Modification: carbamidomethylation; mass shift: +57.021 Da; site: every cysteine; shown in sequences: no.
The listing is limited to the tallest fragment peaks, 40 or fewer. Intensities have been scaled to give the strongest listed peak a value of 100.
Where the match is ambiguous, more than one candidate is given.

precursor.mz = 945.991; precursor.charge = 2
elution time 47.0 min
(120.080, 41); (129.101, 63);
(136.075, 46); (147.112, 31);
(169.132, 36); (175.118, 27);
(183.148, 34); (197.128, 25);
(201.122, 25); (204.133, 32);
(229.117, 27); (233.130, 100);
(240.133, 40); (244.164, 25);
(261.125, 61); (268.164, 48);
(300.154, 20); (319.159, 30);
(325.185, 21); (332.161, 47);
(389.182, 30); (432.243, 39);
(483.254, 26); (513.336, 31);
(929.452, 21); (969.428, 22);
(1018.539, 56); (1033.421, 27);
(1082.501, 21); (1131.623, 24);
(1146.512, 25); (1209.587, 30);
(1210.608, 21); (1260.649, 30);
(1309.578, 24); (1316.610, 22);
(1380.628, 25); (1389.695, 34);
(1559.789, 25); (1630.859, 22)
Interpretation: M(+15.99)IAGLEEISSGELIIDGK (high)
Modified residues: oxidation on M1; Chemical formula: C81H139N19O30S; Explained intensity: 59%; Neutral mass: 1889.967 Da; Order taken from the database: M1-I2, S9-I14
Labelled peaks:
(120.080, 41) (unassigned); (129.101, 63) (y1-H2O);
(136.075, 46) (unassigned); (147.112, 31) (y1);
(169.132, 36) (unassigned); (175.118, 27) (unassigned);
(183.148, 34) (unassigned); (197.128, 25) (b2-CH4SO);
(201.122, 25) (int IS); (204.133, 32) (y2);
(229.117, 27) (int ID); (233.130, 100) (a2);
(240.133, 40) (unassigned); (244.164, 25) (unassigned);
(261.125, 61) (b2); (268.164, 48) (b3-CH4SO);
(300.154, 20) (int GLE); (319.159, 30) (y3);
(325.185, 21) (b4-CH4SO); (332.161, 47) (b3);
(389.182, 30) (b4); (432.243, 39) (y4);
(483.254, 26) (unassigned); (513.336, 31) (unassigned);
(929.452, 21) (unassigned); (969.428, 22) (unassigned);
(1018.539, 56) (y10); (1033.421, 27) (unassigned);
(1082.501, 21) (unassigned); (1131.623, 24) (y11);
(1146.512, 25) (unassigned); (1209.587, 30) (unassigned);
(1210.608, 21) (unassigned); (1260.649, 30) (y12);
(1309.578, 24) (unassigned); (1316.610, 22) (unassigned);
(1380.628, 25) (unassigned); (1389.695, 34) (y13);
(1559.789, 25) (y15); (1630.859, 22) (y16)

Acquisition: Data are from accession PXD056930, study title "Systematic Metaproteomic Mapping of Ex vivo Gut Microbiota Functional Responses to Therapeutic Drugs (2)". Ex vivo fecal microbiota cultured with drugs; proteins trypsin-digested; label-free nanoLC-MS/MS on C18 tip column, 1 h gradient, Orbitrap Exploris 480, DDA top-15 HCD. Recorded for this sample: organism: human gut metagenome; material: feces (ex vivo cultured gut microbiota). Digestion: trypsin. Peptides were fragmented with HCD and the spectra were recorded on Orbitrap Exploris 480.